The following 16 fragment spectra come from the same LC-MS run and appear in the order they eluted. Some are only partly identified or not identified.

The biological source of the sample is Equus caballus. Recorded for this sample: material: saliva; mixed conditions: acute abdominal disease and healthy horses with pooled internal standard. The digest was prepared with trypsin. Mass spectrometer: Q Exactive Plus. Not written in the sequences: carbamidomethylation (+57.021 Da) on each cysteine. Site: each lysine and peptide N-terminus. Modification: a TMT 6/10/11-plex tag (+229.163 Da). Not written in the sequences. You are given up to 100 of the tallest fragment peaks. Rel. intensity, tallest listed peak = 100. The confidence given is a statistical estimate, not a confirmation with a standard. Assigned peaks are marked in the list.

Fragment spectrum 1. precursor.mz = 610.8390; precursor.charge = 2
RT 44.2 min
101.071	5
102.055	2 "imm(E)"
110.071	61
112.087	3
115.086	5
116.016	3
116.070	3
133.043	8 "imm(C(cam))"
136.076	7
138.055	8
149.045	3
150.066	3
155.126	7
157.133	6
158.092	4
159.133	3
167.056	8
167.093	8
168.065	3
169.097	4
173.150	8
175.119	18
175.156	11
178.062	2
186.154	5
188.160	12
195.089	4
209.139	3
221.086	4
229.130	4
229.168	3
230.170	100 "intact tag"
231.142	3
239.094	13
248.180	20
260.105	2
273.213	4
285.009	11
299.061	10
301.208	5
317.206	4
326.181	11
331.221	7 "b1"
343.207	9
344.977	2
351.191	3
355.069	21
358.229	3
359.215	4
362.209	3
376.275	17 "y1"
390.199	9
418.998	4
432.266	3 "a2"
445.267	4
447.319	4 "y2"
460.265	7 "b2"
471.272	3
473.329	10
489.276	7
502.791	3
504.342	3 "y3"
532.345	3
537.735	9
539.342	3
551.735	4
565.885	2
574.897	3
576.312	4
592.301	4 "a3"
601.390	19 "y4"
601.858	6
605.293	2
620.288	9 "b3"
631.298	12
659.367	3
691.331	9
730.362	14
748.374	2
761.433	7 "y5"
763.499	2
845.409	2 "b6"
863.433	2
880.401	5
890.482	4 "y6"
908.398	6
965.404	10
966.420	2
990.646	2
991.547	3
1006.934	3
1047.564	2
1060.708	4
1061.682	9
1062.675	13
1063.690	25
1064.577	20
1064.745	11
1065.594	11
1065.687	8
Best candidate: TECPGAK
P(correct): 80%

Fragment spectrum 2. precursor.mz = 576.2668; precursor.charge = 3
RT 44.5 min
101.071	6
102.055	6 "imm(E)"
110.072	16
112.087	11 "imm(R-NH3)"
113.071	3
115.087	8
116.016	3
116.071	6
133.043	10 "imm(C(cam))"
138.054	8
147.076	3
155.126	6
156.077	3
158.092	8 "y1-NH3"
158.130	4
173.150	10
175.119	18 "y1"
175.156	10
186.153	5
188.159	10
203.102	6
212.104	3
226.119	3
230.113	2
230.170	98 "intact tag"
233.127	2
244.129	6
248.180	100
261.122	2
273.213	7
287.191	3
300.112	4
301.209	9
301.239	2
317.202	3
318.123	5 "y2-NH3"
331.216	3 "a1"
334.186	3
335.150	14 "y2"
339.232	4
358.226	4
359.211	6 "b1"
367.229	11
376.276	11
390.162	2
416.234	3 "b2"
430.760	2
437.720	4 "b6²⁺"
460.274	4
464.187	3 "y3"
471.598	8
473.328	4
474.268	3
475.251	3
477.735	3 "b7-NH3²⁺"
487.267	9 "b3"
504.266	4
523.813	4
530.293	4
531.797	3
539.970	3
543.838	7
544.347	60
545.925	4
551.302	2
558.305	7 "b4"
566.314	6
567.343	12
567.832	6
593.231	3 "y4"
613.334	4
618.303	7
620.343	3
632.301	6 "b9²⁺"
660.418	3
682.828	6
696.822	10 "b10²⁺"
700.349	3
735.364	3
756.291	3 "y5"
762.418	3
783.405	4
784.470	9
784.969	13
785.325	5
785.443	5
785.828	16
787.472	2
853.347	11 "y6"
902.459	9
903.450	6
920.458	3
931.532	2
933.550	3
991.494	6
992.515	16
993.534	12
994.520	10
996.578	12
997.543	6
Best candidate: EGAACRPYEECR
P(correct): 90%
Bond coverage: 10 of 11
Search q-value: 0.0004
Order not fixed by the main ion series: C5-R6

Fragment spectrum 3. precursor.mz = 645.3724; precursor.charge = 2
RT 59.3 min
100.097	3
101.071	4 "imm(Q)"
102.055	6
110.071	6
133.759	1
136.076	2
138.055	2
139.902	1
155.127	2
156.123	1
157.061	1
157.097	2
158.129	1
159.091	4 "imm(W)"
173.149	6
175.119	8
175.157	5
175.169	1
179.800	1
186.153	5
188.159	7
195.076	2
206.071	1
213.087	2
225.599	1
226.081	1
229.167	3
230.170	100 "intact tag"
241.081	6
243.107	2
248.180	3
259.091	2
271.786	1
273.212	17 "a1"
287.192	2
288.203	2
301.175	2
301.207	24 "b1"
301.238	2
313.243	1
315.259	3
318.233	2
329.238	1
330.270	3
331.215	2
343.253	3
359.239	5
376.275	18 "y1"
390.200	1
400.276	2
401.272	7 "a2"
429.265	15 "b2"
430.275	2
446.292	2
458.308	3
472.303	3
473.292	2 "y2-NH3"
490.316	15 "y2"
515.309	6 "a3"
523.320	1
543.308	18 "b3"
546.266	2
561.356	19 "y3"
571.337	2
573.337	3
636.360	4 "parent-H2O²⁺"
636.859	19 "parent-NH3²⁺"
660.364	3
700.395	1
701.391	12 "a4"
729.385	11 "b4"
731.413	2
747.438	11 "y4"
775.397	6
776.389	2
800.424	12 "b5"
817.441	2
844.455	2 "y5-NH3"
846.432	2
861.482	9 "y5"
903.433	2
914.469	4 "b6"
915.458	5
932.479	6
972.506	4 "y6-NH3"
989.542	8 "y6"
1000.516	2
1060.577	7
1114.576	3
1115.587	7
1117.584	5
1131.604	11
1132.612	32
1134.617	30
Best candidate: AQNWANK
P(correct): 99%
Bond coverage: 6 of 6
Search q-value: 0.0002
Order not fixed by the main ion series: none

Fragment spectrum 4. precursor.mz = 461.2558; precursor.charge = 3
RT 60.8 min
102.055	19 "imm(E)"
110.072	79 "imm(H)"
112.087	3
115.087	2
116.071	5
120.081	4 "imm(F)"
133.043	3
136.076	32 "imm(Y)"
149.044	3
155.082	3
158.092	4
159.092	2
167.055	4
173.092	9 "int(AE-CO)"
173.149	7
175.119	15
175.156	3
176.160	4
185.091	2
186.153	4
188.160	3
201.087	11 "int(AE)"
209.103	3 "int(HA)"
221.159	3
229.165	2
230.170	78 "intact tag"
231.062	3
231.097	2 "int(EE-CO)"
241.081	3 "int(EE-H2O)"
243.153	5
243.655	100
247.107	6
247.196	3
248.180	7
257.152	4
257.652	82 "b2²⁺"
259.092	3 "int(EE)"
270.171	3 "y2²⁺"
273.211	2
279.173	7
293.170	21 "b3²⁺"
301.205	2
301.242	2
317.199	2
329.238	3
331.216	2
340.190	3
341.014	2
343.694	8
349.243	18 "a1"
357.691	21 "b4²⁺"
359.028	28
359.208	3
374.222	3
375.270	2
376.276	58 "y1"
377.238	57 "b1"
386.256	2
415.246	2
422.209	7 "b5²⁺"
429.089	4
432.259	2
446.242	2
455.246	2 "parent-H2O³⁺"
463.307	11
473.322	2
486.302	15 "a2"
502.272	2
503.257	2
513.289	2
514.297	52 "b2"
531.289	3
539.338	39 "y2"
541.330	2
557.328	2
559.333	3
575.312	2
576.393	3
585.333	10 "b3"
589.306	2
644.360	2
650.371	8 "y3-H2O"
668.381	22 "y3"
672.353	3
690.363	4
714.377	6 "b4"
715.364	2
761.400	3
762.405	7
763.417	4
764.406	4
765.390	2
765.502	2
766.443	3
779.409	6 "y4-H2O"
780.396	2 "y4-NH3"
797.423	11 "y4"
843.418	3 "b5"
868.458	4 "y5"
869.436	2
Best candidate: FHAEEYK
P(correct): 98%
Bond coverage: 6 of 6
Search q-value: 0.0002
Order not fixed by the main ion series: none

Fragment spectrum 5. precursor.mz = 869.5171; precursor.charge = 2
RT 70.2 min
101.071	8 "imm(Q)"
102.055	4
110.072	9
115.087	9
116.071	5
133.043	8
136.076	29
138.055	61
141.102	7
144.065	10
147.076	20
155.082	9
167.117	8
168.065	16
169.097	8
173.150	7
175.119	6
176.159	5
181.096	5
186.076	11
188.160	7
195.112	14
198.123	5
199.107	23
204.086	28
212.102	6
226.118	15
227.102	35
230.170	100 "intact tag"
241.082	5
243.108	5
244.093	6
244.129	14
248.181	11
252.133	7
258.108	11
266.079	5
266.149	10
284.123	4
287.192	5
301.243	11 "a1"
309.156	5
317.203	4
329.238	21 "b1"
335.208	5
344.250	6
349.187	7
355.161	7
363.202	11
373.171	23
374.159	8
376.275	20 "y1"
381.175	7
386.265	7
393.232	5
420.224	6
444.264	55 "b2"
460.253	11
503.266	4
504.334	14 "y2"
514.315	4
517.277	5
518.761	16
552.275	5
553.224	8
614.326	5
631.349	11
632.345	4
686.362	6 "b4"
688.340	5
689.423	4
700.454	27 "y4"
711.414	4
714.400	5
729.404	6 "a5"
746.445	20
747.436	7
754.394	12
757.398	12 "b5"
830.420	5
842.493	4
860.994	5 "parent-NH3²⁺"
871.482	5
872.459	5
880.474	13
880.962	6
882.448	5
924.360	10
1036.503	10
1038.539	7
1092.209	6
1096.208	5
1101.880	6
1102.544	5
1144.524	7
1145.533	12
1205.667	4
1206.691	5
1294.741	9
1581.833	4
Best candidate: VN(deam)NQALPAPVQK
P(correct): 98%
Bond coverage: 7 of 11
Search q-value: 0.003
Order not fixed by the main ion series: N3-Q4, L6-A8, P9-V10

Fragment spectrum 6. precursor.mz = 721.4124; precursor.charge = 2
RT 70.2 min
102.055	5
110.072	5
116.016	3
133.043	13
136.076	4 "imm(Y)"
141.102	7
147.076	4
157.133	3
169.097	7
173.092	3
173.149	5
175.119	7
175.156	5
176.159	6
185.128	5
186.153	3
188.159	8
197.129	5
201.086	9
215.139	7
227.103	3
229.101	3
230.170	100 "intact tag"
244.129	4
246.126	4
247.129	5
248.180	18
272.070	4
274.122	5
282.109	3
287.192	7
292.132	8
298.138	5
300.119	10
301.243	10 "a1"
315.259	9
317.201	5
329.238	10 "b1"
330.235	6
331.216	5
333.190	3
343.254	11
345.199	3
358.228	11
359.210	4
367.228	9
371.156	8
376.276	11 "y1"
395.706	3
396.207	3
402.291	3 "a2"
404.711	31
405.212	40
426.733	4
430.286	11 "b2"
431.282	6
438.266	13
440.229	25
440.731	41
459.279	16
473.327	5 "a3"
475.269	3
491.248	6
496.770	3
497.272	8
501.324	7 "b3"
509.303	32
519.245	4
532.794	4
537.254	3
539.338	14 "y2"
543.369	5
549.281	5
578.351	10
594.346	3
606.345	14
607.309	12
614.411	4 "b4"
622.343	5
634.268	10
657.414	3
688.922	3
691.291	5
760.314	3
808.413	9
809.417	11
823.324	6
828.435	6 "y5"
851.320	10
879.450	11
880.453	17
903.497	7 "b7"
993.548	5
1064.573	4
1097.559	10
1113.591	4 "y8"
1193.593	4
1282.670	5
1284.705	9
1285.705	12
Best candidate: VTALSSDYK
P(correct): 45%

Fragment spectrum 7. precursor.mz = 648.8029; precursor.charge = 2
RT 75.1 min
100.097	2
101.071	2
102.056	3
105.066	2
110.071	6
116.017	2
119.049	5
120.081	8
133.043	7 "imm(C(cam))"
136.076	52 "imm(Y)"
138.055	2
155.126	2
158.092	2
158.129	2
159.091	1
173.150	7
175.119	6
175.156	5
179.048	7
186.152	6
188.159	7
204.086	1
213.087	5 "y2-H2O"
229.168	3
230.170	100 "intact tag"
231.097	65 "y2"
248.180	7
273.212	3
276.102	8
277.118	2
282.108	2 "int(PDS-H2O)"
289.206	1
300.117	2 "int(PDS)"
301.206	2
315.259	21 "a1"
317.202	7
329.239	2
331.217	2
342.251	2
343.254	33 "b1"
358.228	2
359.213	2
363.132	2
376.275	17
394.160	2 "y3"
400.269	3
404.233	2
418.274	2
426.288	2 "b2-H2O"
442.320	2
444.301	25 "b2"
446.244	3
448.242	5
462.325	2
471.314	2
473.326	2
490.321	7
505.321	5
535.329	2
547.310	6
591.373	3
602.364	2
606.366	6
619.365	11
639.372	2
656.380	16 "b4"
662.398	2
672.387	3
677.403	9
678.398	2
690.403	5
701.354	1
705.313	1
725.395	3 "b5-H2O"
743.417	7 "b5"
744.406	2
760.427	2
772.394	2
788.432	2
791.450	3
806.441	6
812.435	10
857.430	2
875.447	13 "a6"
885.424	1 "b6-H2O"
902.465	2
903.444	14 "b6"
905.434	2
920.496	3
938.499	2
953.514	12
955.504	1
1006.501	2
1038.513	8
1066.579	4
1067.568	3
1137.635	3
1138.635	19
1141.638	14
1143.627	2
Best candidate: LTPDSCYPD
P(correct): 99%
Bond coverage: 6 of 8
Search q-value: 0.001
Order not fixed by the main ion series: P3-D4, P8-D9

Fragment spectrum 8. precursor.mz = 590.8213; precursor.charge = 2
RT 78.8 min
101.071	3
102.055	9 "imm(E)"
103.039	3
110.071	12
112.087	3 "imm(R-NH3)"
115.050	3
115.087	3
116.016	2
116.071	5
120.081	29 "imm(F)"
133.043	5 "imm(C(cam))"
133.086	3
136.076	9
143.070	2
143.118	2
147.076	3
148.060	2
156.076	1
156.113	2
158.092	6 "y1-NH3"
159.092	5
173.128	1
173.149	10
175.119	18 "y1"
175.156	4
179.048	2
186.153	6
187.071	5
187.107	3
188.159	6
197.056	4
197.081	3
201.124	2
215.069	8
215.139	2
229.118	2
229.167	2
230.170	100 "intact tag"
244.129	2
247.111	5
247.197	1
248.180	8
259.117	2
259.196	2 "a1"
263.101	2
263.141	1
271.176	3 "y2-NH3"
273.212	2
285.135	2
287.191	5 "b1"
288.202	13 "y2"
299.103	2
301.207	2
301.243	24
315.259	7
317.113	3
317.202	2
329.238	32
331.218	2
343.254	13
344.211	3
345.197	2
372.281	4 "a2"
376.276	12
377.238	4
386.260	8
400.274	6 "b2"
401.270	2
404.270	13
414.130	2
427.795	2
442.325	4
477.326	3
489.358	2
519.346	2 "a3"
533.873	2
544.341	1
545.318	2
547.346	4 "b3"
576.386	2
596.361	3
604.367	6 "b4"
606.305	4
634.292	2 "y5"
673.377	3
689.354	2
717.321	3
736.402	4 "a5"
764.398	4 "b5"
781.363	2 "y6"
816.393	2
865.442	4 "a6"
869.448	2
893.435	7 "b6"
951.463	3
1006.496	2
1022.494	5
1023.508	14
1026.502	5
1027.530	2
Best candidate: GLFGCELR
P(correct): 99%
Bond coverage: 7 of 7
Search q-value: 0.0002
Order not fixed by the main ion series: none

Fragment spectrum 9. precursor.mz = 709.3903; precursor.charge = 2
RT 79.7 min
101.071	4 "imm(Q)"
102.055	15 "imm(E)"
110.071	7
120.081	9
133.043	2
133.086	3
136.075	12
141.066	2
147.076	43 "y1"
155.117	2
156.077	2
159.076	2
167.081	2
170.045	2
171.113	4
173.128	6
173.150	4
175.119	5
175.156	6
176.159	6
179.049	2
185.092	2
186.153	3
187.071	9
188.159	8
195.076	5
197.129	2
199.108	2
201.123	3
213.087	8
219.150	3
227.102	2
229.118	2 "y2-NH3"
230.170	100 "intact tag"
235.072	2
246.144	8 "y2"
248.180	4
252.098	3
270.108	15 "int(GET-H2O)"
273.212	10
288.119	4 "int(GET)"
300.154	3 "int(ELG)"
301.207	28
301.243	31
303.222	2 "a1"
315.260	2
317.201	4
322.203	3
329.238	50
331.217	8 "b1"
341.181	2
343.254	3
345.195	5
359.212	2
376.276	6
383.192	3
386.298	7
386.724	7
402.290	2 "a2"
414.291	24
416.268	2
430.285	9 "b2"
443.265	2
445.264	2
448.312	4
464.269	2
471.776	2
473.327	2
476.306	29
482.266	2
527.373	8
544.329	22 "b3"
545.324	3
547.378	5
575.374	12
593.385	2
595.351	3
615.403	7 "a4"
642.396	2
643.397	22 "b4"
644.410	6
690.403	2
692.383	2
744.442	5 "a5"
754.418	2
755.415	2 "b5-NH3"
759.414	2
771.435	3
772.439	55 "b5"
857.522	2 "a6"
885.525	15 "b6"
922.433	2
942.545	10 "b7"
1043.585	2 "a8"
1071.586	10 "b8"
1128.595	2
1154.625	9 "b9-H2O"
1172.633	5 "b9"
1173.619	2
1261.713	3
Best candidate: TVNVELGETVQ
P(correct): 99%
Bond coverage: 10 of 10
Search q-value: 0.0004
Order not fixed by the main ion series: none

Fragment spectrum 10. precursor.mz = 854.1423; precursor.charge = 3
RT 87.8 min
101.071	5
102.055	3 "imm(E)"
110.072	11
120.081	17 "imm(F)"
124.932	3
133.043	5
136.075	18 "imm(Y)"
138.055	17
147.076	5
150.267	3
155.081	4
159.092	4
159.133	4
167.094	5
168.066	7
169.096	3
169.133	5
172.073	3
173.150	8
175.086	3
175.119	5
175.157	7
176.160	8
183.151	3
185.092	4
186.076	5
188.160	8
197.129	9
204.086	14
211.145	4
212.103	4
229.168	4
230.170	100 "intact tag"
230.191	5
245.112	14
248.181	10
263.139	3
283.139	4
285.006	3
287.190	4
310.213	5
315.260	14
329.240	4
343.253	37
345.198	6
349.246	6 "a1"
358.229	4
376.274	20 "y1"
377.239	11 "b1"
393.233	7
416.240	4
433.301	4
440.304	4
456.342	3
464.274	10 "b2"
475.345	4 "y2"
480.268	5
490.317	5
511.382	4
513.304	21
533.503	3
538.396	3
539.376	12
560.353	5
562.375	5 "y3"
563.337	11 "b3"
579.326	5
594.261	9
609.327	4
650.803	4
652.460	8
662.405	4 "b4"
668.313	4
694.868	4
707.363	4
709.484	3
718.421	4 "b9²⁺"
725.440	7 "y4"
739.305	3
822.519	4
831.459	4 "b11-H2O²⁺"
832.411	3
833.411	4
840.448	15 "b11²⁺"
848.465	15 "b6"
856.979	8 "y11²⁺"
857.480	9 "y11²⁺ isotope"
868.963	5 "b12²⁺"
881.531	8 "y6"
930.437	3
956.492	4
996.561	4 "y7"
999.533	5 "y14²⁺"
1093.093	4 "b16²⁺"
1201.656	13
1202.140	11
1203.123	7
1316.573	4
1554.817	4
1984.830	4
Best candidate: FSVVADKTEEDGVYSVK
P(correct): 99%
Bond coverage: 13 of 16
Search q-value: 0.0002
Order not fixed by the main ion series: A5-D6, K7-E9

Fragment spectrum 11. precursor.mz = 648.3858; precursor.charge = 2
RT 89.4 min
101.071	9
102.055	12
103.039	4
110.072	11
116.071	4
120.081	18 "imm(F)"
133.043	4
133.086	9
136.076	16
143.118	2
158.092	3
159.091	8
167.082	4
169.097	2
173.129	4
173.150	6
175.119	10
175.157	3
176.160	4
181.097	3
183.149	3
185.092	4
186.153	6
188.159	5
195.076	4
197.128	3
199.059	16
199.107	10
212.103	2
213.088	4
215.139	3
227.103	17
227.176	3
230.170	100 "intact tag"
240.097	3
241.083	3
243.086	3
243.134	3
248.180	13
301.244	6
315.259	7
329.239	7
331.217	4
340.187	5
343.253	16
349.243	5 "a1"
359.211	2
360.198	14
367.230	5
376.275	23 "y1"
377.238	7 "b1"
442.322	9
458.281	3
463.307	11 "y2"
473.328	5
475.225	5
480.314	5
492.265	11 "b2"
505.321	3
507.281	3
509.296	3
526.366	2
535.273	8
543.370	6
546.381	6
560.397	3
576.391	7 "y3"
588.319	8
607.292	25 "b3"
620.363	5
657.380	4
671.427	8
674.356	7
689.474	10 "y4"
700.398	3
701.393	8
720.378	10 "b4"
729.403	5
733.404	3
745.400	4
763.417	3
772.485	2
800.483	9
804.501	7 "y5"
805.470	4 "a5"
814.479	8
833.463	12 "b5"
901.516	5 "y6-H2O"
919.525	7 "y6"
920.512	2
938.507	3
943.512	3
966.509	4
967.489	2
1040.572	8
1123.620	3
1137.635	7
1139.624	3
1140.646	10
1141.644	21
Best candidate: FDDLISK
P(correct): 99%
Bond coverage: 6 of 6
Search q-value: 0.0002
Order not fixed by the main ion series: none

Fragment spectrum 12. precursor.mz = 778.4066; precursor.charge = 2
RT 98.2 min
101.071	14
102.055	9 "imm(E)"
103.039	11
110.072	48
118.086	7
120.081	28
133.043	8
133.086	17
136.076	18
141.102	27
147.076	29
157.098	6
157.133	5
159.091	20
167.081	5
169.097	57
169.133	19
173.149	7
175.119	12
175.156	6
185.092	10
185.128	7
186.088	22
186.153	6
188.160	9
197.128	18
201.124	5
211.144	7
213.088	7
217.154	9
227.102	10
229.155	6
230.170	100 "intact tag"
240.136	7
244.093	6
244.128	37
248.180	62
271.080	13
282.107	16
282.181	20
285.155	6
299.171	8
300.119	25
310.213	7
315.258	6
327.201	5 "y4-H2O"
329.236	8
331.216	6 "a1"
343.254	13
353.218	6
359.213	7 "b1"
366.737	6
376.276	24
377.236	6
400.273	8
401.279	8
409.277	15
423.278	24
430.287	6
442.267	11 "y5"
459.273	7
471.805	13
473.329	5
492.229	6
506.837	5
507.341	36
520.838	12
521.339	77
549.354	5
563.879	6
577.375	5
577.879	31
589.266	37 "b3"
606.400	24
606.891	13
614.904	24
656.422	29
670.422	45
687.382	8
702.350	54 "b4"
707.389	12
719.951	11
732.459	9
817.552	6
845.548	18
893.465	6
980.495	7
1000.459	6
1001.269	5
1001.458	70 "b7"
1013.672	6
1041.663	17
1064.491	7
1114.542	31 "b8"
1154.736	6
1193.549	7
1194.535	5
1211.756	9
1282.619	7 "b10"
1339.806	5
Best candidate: EDDLPSDLPALAA
P(correct): 65%

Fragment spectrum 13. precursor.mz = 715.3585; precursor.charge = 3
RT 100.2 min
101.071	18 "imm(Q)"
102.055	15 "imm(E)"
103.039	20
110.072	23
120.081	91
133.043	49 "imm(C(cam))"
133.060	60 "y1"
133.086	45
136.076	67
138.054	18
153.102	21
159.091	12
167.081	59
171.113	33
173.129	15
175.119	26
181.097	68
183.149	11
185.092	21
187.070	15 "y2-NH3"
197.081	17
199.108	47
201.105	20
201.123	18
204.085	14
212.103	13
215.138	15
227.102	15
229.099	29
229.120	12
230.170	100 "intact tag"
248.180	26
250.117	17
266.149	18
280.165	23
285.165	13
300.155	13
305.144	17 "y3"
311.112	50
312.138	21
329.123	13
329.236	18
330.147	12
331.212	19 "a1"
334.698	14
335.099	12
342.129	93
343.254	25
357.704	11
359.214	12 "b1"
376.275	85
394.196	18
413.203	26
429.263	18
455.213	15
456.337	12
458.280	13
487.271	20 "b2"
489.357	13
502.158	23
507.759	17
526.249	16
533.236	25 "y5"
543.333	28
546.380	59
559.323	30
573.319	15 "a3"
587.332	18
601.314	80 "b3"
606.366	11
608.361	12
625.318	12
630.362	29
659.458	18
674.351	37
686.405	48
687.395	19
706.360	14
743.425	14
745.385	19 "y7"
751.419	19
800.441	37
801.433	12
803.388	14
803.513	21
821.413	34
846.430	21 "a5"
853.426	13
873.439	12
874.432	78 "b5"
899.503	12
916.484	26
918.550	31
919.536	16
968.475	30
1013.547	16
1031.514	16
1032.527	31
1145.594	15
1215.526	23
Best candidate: EQNICPEDLAVIPMTAN
P(correct): 75%

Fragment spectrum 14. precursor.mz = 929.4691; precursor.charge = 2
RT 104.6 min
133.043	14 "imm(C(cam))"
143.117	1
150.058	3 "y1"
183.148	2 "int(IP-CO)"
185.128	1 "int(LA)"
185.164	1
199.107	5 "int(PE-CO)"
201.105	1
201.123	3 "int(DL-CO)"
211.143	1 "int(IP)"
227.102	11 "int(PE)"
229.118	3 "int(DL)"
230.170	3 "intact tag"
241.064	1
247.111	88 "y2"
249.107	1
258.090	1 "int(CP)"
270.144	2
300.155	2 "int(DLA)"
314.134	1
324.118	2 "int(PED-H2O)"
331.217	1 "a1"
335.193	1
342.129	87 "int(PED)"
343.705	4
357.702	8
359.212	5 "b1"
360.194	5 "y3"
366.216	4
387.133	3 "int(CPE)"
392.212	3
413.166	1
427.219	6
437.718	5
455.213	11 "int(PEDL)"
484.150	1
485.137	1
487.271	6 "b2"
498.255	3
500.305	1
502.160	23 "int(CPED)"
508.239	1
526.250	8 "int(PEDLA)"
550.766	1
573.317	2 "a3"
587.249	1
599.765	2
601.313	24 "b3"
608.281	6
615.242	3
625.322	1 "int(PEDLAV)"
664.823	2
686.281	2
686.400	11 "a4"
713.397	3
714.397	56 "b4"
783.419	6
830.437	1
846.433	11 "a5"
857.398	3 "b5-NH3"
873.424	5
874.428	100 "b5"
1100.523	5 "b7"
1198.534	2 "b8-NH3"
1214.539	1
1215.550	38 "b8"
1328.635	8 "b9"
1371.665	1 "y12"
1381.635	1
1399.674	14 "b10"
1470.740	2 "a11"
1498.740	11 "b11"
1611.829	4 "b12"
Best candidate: EQNICPEDLAVIPM
P(correct): 99%
Bond coverage: 12 of 13
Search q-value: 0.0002
Order not fixed by the main ion series: P6-E7

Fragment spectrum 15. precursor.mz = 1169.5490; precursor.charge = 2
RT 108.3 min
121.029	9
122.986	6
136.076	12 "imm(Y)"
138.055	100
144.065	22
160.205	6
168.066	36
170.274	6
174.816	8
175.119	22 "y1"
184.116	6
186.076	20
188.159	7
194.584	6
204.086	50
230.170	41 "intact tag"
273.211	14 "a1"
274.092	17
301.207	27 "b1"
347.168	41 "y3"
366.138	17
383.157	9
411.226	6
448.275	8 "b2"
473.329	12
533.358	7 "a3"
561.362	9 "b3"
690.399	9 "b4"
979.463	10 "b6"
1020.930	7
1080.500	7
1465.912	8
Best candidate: AFLEECVYDLCVFN(deam)GDR via the M+1 peak
P(correct): 60%
Other possibilities: AFLEECVYDLCVFNGDR via the M+2 peak (prob. 15%)

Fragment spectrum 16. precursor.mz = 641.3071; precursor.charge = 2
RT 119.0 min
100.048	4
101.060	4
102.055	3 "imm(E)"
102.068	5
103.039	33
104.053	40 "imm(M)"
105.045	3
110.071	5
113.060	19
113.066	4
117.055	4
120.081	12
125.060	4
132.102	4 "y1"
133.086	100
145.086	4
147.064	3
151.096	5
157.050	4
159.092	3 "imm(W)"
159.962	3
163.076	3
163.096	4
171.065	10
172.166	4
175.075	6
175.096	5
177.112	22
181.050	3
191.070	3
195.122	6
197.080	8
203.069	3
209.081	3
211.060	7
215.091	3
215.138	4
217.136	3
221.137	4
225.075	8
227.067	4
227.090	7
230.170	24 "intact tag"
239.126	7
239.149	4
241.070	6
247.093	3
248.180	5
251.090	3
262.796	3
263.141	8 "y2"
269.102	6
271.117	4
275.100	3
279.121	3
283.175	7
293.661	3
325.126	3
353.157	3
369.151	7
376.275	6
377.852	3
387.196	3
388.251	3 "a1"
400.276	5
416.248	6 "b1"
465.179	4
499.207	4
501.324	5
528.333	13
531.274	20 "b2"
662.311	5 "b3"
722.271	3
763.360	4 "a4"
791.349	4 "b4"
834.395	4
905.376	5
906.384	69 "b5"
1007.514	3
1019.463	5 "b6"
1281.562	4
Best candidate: WDMEDIML
P(correct): 99%
Bond coverage: 7 of 7
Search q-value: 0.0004
Order not fixed by the main ion series: none